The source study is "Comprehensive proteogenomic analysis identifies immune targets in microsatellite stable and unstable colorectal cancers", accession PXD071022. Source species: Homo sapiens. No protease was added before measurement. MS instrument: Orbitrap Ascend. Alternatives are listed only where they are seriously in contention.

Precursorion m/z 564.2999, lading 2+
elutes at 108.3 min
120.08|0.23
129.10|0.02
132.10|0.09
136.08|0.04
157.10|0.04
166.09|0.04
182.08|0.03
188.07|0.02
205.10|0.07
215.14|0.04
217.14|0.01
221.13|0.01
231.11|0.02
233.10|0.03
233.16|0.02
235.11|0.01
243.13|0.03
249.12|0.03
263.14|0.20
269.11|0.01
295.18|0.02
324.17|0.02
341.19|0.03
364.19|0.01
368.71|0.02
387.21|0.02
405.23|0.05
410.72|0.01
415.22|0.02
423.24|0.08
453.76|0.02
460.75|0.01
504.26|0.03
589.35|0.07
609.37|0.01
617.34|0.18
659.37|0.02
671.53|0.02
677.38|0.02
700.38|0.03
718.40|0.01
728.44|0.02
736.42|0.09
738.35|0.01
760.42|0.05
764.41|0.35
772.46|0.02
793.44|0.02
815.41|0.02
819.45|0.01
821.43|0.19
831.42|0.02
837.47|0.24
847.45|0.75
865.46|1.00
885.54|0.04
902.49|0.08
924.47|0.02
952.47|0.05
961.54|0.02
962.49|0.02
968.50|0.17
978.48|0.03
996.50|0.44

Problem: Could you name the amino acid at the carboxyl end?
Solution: L/I, leucine or isoleucine.

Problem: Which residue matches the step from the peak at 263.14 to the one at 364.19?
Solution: The gap comes to 101.05. The residue that fits is threonine (T), residue mass 101.05.

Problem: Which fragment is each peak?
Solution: [(132.10, "y1"), (263.14, "y2"), (364.19, "y3"), (341.19, "b3"), (504.26, "b4"), (617.34, "b5"), (764.41, "b6"), (865.46, "b7"), (996.50, "b8"), (324.17, "b3-NH3"), (847.45, "b7-H2O"), (978.48, "b8-H2O"), (157.10, "a2"), (589.35, "a5"), (736.42, "a6"), (837.47, "a7"), (968.50, "a8"), (205.10, "TM-CO internal"), (221.13, "FT-CO internal"), (231.11, "FT-H2O internal"), (233.10, "TM internal"), (249.12, "FT internal"), (677.38, "PRYIF internal"), (120.08, "F immonium"), (136.08, "Y immonium")]

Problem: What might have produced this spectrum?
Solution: SPRYIFTML [very strong]

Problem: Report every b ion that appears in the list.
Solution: b3, b4, b5, b6, b7 and b8.